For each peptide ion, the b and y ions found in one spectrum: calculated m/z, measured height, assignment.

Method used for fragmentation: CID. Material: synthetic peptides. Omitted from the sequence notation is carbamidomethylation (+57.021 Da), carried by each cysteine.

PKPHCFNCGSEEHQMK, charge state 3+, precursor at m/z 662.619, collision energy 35
[226.155, 5%] (b2)
[323.208, 2%] (b3)
[406.212, 1%] (y3)
[441.208, 1%] (b7^2+)
[460.267, 1%] (b4)
[473.208, 1%] (y8^2+)
[521.223, 2%] (b8^2+)
[543.271, 3%] (y4)
[549.734, 3%] (b9^2+)
[553.224, 3%] (y9^2+)
[593.250, 3%] (b10^2+)
[610.245, 2%] (y10^2+)
[620.297, 4%] (b5)
[657.771, 8%] (b11^2+)
[672.313, 2%] (y5)
[722.293, 2%] (b12^2+)
[763.795, 7%] (y12^2+)
[790.822, 4%] (b13^2+)
[801.356, 2%] (y6)
[832.324, 3%] (y13^2+)
[854.851, 4%] (b14^2+)
[881.409, 100%] (b7)
[888.388, 2%] (y7)
[920.372, 8%] (b15^2+)
[945.409, 4%] (y8)
[1105.440, 2%] (y9)

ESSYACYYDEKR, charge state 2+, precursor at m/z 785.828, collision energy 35
[303.214, 30%] (y2)
[304.114, 9%] (b3)
[432.257, 33%] (y3)
[437.209, 1%] (y6^2+)
[467.177, 3%] (b4)
[517.224, 10%] (y7^2+)
[538.214, 6%] (b5)
[547.283, 32%] (y4)
[552.743, 17%] (y8^2+)
[634.274, 30%] (y9^2+)
[677.790, 62%] (y10^2+)
[698.245, 6%] (b6)
[710.347, 61%] (y5)
[721.306, 45%] (y11^2+)
[861.308, 6%] (b7)
[873.410, 74%] (y6)
[1024.372, 3%] (b8)
[1033.441, 100%] (y7)
[1104.478, 74%] (y8)
[1139.399, 10%] (b9)
[1267.541, 11%] (y9)
[1268.441, 13%] (b10)
[1354.573, 6%] (y10)
[1396.536, 2%] (b11)

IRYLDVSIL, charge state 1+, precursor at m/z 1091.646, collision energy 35
[433.256, 3%] (b3)
[546.340, 5%] (b4)
[661.367, 100%] (b5)
[760.435, 10%] (b6)
[847.467, 10%] (b7)
[960.551, 28%] (b8)
[978.562, 36%] (y8)

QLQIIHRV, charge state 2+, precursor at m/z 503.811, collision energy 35
[274.187, 40%] (y2)
[411.246, 80%] (y3)
[445.272, 100%] (b7^2+)
[524.330, 80%] (y4)
[637.414, 60%] (y5)
[765.473, 60%] (y6)

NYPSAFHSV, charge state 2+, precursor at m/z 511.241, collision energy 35
[205.118, 1%] (y2)
[278.114, 32%] (b2)
[342.177, 1%] (y3)
[372.687, 16%] (y7^2+)
[452.701, 1%] (b8^2+)
[454.219, 3%] (y8^2+)
[489.246, 2%] (y4)
[647.315, 1%] (y6)
[744.367, 100%] (y7)

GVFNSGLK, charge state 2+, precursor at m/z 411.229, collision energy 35
[147.113, 2%] (y1)
[157.097, 21%] (b2)
[259.650, 2%] (y5^2+)
[304.166, 4%] (b3)
[333.184, 20%] (y6^2+)
[404.250, 2%] (y4)
[518.293, 9%] (y5)
[665.362, 100%] (y6)
[675.346, 2%] (b7)

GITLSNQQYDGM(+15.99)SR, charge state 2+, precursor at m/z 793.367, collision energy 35
[262.151, 12%] (y2)
[272.160, 8%] (b3)
[385.245, 10%] (b4)
[409.186, 10%] (y3)
[466.208, 46%] (y4)
[472.277, 8%] (b5)
[557.733, 10%] (y9^2+)
[581.235, 60%] (y5)
[586.320, 8%] (b6)
[601.249, 46%] (y10^2+)
[657.791, 83%] (y11^2+)
[708.315, 100%] (y12^2+)
[714.378, 77%] (b7)
[744.298, 83%] (y6)
[764.857, 12%] (y13^2+)
[842.437, 17%] (b8)
[872.357, 60%] (y7)
[1000.415, 48%] (y8)
[1005.500, 17%] (b9)
[1114.458, 73%] (y9)
[1120.527, 21%] (b10)
[1177.548, 4%] (b11)
[1201.490, 83%] (y10)
[1314.574, 25%] (y11)
[1324.584, 12%] (b12)
[1411.616, 6%] (b13)

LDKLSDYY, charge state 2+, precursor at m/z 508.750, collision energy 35
[182.081, 44%] (y1)
[229.118, 12%] (b2)
[279.168, 7%] (b5^2+)
[345.145, 18%] (y2)
[357.213, 5%] (b3)
[418.213, 9%] (b7^2+)
[452.208, 5%] (y7^2+)
[460.171, 6%] (y3)
[470.297, 11%] (b4)
[547.203, 6%] (y4)
[557.329, 15%] (b5)
[660.288, 8%] (y5)
[672.356, 19%] (b6)
[788.383, 31%] (y6)
[835.420, 100%] (b7)
[903.409, 13%] (y7)

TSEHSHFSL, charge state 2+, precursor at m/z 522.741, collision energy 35
[189.087, 2%] (b2)
[219.134, 13%] (y2)
[340.143, 3%] (b6^2+)
[364.180, 2%] (y6^2+)
[366.202, 8%] (y3)
[413.678, 28%] (b7^2+)
[428.701, 7%] (y7^2+)
[455.188, 5%] (b4)
[457.194, 100%] (b8^2+)
[472.217, 9%] (y8^2+)
[503.261, 3%] (y4)
[542.221, 2%] (b5)
[590.293, 8%] (y5)
[679.279, 22%] (b6)
[727.352, 11%] (y6)
[826.348, 22%] (b7)
[856.395, 5%] (y7)
[913.380, 3%] (b8)